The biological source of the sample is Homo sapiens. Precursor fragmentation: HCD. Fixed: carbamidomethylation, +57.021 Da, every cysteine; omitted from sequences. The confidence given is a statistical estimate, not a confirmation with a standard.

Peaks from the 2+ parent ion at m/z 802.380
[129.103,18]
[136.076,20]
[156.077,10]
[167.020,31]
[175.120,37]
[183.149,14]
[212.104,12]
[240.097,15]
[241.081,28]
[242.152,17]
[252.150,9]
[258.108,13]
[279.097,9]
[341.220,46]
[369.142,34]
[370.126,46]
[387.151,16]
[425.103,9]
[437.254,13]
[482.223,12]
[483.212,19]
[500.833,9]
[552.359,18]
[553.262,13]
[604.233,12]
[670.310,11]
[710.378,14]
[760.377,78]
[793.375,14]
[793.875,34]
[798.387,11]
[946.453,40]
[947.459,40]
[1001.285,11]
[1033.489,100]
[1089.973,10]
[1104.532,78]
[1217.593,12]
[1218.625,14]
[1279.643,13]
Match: QEELASWGHEYVR 99%
Elemental formula: C71H102N20O23; Share of listed intensity explained: 69%; Bonds covered: 8 of 12; Organism: Homo sapiens
Labelled peaks: immonium Y at 136.076 | y1 at 175.120 | b2-H2O at 240.097 | b2-NH3 at 241.081 | b2 at 258.108 | b3-H2O at 369.142 | b3-NH3 at 370.126 | b3 at 387.151 | y3 at 437.254 | b4-H2O at 482.223 | b4-NH3 at 483.212 | b5-H2O at 553.262 | y6 at 760.377 | prec-H2O^2+ at 793.375 | prec-NH3^2+ at 793.875 | y7 at 946.453 | y7 M+1 at 947.459 | y8 at 1033.489 | y9 at 1104.532 | y10 at 1217.593